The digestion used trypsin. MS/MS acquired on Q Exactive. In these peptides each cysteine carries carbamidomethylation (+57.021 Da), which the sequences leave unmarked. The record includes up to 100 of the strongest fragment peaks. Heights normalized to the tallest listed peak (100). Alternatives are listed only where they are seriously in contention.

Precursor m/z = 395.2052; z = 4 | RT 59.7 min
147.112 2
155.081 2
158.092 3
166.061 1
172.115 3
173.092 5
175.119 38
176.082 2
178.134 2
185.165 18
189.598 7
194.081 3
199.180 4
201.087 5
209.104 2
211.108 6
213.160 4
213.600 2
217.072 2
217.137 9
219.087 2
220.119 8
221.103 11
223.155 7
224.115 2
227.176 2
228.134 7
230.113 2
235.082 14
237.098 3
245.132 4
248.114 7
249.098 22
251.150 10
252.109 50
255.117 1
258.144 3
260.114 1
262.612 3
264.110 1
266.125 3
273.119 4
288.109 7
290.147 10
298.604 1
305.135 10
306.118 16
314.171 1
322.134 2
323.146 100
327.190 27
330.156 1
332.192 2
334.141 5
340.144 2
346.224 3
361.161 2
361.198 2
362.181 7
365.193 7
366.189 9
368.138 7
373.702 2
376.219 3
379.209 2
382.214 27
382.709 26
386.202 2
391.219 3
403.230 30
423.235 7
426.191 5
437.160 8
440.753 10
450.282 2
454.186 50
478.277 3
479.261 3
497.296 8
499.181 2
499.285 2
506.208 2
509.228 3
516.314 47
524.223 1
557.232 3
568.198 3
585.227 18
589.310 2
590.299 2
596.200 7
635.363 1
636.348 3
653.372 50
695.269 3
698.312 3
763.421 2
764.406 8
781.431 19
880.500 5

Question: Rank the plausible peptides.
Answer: NHAMMLVQHLLDR
How sure: confident, 99%

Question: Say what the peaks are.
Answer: y1-NH3 at 158.092, y1 at 175.119, internal LV-CO at 185.165, internal LL-CO at 199.180, internal HA at 209.104, internal LV at 213.160, internal ML-CO at 217.137, internal HL-CO at 223.155, a2 at 224.115, internal LL at 227.176, internal VQ at 228.134, b2-NH3 at 235.082, internal ML at 245.132, internal HL at 251.150, b2 at 252.109, internal QH at 266.125, y2-NH3 at 273.119, y2 at 290.147, b3-H2O at 305.135, b3-NH3 at 306.118, b3 at 323.146, y5^2+ at 327.190, internal HAM at 340.144, internal VQH at 365.193, internal QHL at 379.209, y6-H2O^2+ at 382.214, y6-NH3^2+ at 382.709, y3-NH3 at 386.202, y6^2+ at 391.219, y3 at 403.230, a4 at 426.191, b4-NH3 at 437.160, y7^2+ at 440.753, b4 at 454.186, internal LVQH at 478.277, internal HLLD at 479.261, y8^2+ at 497.296, y4-NH3 at 499.285, y4 at 516.314, a5 at 557.232, b5-NH3 at 568.198, b5 at 585.227, y5-H2O at 635.363, y5-NH3 at 636.348, y5 at 653.372, b6 at 698.312, y6-H2O at 763.421, y6-NH3 at 764.406, y6 at 781.431, y7 at 880.500